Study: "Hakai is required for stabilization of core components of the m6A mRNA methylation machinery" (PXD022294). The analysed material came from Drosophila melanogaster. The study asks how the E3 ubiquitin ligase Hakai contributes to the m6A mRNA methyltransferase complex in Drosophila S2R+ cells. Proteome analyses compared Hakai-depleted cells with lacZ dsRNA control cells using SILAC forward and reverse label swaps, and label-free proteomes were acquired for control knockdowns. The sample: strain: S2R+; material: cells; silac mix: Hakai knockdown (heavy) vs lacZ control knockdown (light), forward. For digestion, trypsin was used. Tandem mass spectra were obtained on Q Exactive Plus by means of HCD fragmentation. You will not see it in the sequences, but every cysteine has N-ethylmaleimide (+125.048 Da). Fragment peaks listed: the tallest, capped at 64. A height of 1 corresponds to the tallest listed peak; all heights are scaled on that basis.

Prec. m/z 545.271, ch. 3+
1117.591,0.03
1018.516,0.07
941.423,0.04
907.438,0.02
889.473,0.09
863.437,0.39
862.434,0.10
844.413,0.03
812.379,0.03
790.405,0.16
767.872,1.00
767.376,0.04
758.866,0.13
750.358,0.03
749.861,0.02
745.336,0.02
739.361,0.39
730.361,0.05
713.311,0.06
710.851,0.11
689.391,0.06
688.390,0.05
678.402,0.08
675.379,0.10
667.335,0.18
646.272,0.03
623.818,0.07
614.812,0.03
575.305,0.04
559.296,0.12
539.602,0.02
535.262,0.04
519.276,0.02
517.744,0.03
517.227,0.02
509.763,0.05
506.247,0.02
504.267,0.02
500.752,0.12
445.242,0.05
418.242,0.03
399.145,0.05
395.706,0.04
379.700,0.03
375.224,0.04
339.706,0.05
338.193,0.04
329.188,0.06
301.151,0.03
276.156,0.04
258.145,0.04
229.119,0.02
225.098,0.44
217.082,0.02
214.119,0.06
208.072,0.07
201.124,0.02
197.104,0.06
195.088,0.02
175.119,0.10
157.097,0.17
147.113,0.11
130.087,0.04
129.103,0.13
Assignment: VGGSSEVEVN[Deamidated]EKKDR [90%]
Mods: deamidation on N10 | Elemental formula: C66H112N20O28 | Calculated monoisotopic mass: 1632.7955 Da | Intensity explained: 63% | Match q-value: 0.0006 | Protein match: Heat shock protein 60A (Hsp60A, O02649) | Protein positions: 402-416 | Taxon: Drosophila melanogaster | Neutral mass: 1632.791 Da | Order not shown by the fragments: E11-K12, K13-D14
Matched peaks:
y14++ 767.872
y13++ 739.361
y11++ 667.335
b2 157.097
y6 790.405
a2 129.103
y14-H2O++ 758.866
y8-H2O++ 500.752
y9++ 559.296
y12++ 710.851
y1 175.119
y5 675.379
y7 889.473
y10++ 623.818
y8 1018.516
b3 214.119
y5-H2O++ 329.188
y8++ 509.763
y7++ 445.242
y5++ 338.193
y6++ 395.706
internal EK 258.145
b10-H2O 941.423
y9 1117.591
y3 418.242
y10-H2O++ 614.812
b9 844.413
b4 301.151
internal SE 217.082
internal EV-CO 201.124
b8 745.336
parent-NH3+++ 539.602
b6 517.227
internal EV 229.119